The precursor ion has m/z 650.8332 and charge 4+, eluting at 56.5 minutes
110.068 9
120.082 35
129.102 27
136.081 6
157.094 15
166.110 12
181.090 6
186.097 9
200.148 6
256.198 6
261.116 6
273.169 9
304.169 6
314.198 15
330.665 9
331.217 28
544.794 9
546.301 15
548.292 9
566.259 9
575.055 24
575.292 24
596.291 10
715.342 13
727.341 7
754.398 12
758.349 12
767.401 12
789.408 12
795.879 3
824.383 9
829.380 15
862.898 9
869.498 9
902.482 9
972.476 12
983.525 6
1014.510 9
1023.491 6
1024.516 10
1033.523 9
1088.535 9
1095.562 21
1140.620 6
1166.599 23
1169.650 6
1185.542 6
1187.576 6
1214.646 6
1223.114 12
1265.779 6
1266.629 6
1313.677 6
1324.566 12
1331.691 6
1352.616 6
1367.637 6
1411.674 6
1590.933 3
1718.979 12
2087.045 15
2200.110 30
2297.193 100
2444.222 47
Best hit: GVFPLLYREPPEAVWADDVDRR
Estimated confidence: 90%
Chemical formula: C119H178N32O34; Matched intensity: 50%; Bond coverage: 8 of 21; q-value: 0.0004; Measured neutral mass: 2599.304 Da; Residues the ladder does not order: G1-V2, L6-A13, V14-D17, V19-D20
Fragment annotation:
m/z 331.217: y2
m/z 166.110: y2^2
m/z 273.169: y4^2
m/z 330.665: y5^2
m/z 566.259: y9^2
m/z 2087.045: y17
m/z 2200.110: y18
m/z 2297.193: y19
m/z 2444.222: y20
m/z 157.094: b2
m/z 304.169: b3
m/z 314.198: y2-NH3
m/z 758.349: y6-NH3
m/z 829.380: y7-NH3
m/z 1014.510: y8-H2O
m/z 1185.542: y10-NH3
m/z 1411.674: y12-NH3
m/z 754.398: y13-H2O^2
m/z 129.102: a2
m/z 120.082: Imm-F

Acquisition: Digestion was done with trypsin.